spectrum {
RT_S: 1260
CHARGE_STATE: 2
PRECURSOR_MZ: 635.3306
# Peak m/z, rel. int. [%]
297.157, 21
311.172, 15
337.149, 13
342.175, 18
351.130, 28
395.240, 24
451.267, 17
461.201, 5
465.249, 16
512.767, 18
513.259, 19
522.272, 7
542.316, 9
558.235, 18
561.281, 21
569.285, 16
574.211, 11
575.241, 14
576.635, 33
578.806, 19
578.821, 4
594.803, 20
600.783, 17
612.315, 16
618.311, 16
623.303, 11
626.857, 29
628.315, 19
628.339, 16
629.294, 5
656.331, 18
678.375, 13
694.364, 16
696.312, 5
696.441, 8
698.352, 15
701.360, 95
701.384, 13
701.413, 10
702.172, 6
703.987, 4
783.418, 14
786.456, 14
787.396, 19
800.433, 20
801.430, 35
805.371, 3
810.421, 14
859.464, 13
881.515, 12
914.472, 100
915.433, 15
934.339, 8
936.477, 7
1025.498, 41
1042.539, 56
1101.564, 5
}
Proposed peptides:
1. NLQNVSYIYR	almost certain
Elemental formula: C57H88N16O17
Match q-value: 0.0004
Fragment annotation: 914.472 y7; 701.360 y5; 1042.539 y8; 1025.498 y8-NH3; 800.433 y6; 513.259 y8-NH3++; 512.767 y8-H2O++; 342.175 y5-H2O++; 656.331 b6; 451.267 y3; 628.339 a6; 783.418 y6-NH3

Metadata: The sample under study is from Nicotiana benthamiana. Experimental condition: material: leaf; treatment: TurboID-EYFP-p14 (bait); extract: streptavidin enrichment of biotinylated proteins; dose: 200 µM biotin; time: 40 h post-infiltration plus 6 h biotin; method: timsTOF Pro 2, DDA. The digest was prepared with trypsin.